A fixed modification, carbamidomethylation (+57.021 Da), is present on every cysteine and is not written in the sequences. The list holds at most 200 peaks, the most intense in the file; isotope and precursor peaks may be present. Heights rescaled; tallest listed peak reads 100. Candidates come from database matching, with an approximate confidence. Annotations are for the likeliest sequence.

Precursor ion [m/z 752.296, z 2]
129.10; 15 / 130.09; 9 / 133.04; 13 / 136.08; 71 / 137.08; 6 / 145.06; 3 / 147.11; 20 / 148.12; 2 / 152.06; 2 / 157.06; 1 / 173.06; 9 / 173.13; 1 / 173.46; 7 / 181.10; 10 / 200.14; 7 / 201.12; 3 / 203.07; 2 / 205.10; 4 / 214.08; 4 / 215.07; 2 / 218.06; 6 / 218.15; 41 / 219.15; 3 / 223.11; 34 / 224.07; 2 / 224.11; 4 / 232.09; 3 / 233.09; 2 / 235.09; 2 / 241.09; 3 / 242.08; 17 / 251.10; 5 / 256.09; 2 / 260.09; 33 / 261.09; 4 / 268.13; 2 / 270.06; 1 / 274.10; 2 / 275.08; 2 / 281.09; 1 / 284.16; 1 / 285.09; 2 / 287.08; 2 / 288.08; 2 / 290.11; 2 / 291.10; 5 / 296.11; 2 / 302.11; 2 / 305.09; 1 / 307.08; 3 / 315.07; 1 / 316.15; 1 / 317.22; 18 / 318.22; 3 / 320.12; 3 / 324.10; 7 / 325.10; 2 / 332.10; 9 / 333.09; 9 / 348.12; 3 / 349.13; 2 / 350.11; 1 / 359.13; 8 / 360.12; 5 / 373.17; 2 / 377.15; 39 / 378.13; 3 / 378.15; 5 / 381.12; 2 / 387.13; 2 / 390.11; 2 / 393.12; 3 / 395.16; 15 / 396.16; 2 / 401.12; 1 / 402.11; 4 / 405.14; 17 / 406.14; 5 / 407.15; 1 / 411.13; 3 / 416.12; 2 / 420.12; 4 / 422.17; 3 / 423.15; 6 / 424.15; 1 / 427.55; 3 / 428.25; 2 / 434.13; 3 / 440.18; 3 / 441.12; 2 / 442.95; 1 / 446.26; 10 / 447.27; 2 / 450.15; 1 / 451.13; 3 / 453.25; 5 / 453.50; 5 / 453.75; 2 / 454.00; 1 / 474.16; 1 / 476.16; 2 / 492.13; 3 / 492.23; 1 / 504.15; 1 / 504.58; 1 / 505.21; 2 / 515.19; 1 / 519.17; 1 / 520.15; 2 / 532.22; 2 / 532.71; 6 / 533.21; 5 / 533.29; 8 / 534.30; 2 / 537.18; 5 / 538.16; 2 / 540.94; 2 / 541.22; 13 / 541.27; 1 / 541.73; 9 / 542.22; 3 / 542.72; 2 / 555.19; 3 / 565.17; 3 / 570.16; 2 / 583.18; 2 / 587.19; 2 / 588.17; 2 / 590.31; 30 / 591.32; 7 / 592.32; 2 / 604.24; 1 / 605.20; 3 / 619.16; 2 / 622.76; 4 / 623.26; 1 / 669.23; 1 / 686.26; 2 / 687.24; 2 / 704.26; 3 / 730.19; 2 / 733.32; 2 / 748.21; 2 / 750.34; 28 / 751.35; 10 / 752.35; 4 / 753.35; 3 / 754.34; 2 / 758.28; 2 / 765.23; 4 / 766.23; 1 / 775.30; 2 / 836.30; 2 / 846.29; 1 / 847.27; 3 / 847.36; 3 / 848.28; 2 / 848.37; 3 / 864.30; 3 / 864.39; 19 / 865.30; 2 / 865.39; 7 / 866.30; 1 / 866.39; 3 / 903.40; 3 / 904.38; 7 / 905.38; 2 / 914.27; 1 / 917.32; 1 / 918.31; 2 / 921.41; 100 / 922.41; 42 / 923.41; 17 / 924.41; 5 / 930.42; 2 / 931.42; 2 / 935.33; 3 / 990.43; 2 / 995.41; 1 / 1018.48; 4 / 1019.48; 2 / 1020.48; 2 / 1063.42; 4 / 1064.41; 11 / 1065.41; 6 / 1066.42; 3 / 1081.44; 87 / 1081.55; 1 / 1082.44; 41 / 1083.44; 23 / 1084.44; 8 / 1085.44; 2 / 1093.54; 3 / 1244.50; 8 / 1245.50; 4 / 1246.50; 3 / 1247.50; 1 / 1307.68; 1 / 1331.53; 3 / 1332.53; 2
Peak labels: 147.11 y1 | 218.15 y2 | 317.22 y3 | 446.26 y4 | 533.29 y5 | 590.31 y6 | 750.34 y7 | 864.39 y8 | 921.41 y9 | 1081.44 y10 | 541.22 y10²⁺ | 1244.50 y11 | 622.76 y11²⁺ | 1331.53 y12 | 173.06 b2 | 260.09 b3 | 423.15 b4 | 583.18 b5 | 914.27 b8 | 129.10 y1-H2O | 130.09 y1-NH3 | 200.14 y2-H2O | 201.12 y2-NH3 | 428.25 y4-H2O | 733.32 y7-NH3 | 847.36 y8-NH3 | 903.40 y9-H2O | 904.38 y9-NH3 | 1063.42 y10-H2O | 1064.41 y10-NH3 | 532.22 y10-H2O²⁺ | 532.71 y10-NH3²⁺ | 242.08 b3-H2O | 405.14 b4-H2O | 565.17 b5-H2O | 145.06 a2 | 232.09 a3 | 395.16 a4 | 555.19 a5 | 203.07 internal DS | 218.06 internal CG | 223.11 internal SY-CO | 233.09 internal SY-H2O | 251.10 internal SY | 256.09 internal GSE-H2O | 274.10 internal GSE | 275.08 internal NC | 287.08 internal CGS-H2O | 296.11 internal YC-CO | 305.09 internal CGS | 316.15 internal SEV | 324.10 internal YC | 332.10 internal CGN | 373.17 internal GSEV | 381.12 internal YCG | 393.12 internal SYC-H2O | 411.13 internal SYC | 434.13 internal CGSE | 492.13 internal CGNC | 133.04 imm. C(cam) | 136.08 imm. Y | 137.08 imm. Y 13C | 148.12 y1 13C | 219.15 y2 13C | 224.11 internal SY-CO 13C | 261.09 b3 13C | 318.22 y3 13C | 325.10 internal YC 13C | 396.16 a4 13C | 406.14 b4-H2O 13C | 407.15 b4-H2O 13C2 | 424.15 b4 13C | 447.27 y4 13C | 534.30 y5 13C | 541.73 y10²⁺ 13C | 542.22 y10²⁺ 13C2 | 542.72 y10²⁺ 13C3 | 591.32 y6 13C | 592.32 y6 13C2 | 623.26 y11²⁺ 13C | 751.35 y7 13C | 752.35 y7 13C2 | 753.35 y7 13C3 | 848.37 y8-NH3 13C | 865.39 y8 13C | 866.39 y8 13C2 | 905.38 y9-NH3 13C | 922.41 y9 13C | 923.41 y9 13C2 | 924.41 y9 13C3 | 1065.41 y10-NH3 13C | 1066.42 y10-NH3 13C2 | 1082.44 y10 13C | 1083.44 y10 13C2 | 1084.44 y10 13C3 | 1245.50 y11 13C | 1246.50 y11 13C2 | 1247.50 y11 13C3 | 1332.53 y12 13C
Possible peptides:
  GDSYCGNCGSEVAK (prob. 99%)
PTMs: only the fixed ones
Chemical formula: C58H90N18O25S2
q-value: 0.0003
Neutral mass: 1502.577 Da

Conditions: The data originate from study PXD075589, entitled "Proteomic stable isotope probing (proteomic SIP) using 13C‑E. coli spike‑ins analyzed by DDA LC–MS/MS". Experimental condition: organism: mouse gut microbiome with Escherichia coli spike-in; material: feces peptides spiked with E. coli peptides; treatment: 13C-labeled E. coli peptide spike-in; dose: 2 atom% 13C. Digestion was done with trypsin. Instrument = Orbitrap Fusion; fragmentation = HCD.